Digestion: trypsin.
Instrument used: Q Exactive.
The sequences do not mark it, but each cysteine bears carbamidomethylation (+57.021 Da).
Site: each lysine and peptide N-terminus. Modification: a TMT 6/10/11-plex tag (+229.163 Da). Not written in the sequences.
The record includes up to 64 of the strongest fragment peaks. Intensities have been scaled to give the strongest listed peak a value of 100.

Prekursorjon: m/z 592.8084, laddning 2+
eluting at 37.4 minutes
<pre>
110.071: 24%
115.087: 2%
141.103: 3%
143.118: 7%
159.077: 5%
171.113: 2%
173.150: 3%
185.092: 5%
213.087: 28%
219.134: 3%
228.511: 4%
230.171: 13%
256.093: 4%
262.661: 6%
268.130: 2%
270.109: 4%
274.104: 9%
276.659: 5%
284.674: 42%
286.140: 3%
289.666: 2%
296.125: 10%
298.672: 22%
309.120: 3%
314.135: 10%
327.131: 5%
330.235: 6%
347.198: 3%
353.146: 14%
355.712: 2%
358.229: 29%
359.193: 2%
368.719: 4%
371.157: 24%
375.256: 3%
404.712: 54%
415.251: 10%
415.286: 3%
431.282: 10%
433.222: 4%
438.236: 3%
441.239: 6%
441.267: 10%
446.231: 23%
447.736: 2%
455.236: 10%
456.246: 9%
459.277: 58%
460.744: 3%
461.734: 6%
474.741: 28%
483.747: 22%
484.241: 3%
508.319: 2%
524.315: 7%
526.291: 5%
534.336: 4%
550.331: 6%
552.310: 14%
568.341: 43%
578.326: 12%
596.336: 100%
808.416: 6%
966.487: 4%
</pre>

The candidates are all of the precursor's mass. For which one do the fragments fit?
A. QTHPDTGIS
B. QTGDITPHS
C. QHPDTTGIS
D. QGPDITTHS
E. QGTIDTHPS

A
Number of matched b and y ions: 10 for A, 2 for B, 7 for C, 2 for D and 2 for E.

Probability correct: 99%
Identified fragments: [(110.071, "Imm-H"), (143.118, "int(GI-CO)"), (159.077, "int(TG)"), (171.113, "int(GI)"), (185.092, "int(PD-CO)"), (213.087, "int(PD)"), (219.134, "y2"), (230.171, "whole tag"), (256.093, "int(DTG-H2O)"), (274.104, "int(DTG)"), (296.125, "int(PDT-H2O)"), (314.135, "int(PDT)"), (330.235, "a1"), (347.198, "b4++"), (358.229, "b1"), (359.193, "y4-H2O"), (371.157, "int(PDTG)"), (404.712, "b5++"), (431.282, "a2"), (441.267, "b2-H2O"), (446.231, "b6-H2O++"), (455.236, "b6++"), (459.277, "b2"), (474.741, "b7-H2O++"), (483.747, "b7++"), (484.241, "int(PDTGI)"), (568.341, "a3"), (578.326, "b3-H2O"), (596.336, "b3"), (808.416, "b5"), (966.487, "b7")]